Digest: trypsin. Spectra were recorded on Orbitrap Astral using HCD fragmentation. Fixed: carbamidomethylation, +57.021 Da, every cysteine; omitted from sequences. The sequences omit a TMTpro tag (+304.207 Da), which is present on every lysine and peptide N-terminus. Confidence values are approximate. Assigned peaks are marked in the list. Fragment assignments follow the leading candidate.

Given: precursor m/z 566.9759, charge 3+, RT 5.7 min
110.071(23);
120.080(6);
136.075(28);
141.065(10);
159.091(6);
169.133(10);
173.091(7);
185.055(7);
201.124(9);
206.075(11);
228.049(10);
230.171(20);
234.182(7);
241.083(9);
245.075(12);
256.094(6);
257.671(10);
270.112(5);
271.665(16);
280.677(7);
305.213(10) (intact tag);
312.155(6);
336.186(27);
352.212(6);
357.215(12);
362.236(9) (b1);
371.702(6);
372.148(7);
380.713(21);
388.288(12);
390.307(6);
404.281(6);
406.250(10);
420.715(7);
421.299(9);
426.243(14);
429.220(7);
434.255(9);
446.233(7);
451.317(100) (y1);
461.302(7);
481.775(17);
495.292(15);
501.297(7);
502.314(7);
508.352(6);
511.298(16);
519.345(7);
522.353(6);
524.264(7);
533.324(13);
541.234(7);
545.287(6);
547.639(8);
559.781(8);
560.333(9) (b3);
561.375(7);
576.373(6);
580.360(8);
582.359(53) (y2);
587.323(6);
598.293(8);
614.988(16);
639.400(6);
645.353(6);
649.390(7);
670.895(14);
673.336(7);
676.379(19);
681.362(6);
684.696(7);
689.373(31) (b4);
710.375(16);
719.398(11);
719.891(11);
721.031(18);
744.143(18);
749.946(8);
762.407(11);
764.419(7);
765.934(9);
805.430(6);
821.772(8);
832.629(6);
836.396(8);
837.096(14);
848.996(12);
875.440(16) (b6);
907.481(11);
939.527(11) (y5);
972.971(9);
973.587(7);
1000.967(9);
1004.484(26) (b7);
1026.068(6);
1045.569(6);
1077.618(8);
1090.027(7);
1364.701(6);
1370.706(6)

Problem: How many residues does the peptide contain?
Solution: Peptide length = 10 residues.

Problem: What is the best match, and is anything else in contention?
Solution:
#1 GPTEADELMK [0.99]

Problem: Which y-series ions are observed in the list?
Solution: y1, y2 and y5.